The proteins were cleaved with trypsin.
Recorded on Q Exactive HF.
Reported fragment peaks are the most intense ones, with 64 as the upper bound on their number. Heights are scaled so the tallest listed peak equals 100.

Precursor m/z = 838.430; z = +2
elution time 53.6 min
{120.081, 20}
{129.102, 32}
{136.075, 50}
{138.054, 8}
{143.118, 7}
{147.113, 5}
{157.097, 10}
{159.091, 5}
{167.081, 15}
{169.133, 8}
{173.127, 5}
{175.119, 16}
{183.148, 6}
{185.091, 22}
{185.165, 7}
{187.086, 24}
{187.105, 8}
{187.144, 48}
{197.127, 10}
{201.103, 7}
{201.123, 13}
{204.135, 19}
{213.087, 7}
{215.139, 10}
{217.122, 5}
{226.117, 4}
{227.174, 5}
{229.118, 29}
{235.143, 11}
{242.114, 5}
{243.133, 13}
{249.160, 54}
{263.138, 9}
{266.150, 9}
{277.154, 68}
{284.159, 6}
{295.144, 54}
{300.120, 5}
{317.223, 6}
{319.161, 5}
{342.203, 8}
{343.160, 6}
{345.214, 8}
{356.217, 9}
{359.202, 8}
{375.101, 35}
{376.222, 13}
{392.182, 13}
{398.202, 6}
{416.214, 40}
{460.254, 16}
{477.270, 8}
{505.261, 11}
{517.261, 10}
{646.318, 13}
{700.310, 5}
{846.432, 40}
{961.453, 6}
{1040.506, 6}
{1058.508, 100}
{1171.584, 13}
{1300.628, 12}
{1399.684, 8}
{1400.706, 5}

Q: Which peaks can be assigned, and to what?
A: {"175.119": "y1 +R", "359.202": "y3 +PS", "460.254": "y4 +T", "646.318": "y6 +GE", "846.432": "y8 +SL", "961.453": "y9 +D", "1058.508": "y10 +P", "1171.584": "y11 +L", "1300.628": "y12 +E", "1399.684": "y13 +V", "277.154": "b2 +LY", "376.222": "b3 +V", "505.261": "b4 +E", "1040.506": "y10-H2O", "249.160": "a2", "477.270": "a4", "157.097": "int PS-CO", "167.081": "int PS-H2O", "173.127": "int SL-CO", "185.091": "int PS", "201.123": "int SL", "213.087": "int PD", "215.139": "int EL-CO", "229.118": "int VE", "235.143": "int YV-CO", "243.133": "int EL", "263.138": "int YV", "300.120": "int PDS", "342.203": "int VEL", "392.182": "int YVE", "136.075": "imm Y"}

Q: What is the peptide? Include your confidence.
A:
#1 LYVELPDSLGETPSR - 99%

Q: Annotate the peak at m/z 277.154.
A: The ion at m/z 277.154 is b2, corresponding to the first 2 residues (LY), charge 1+.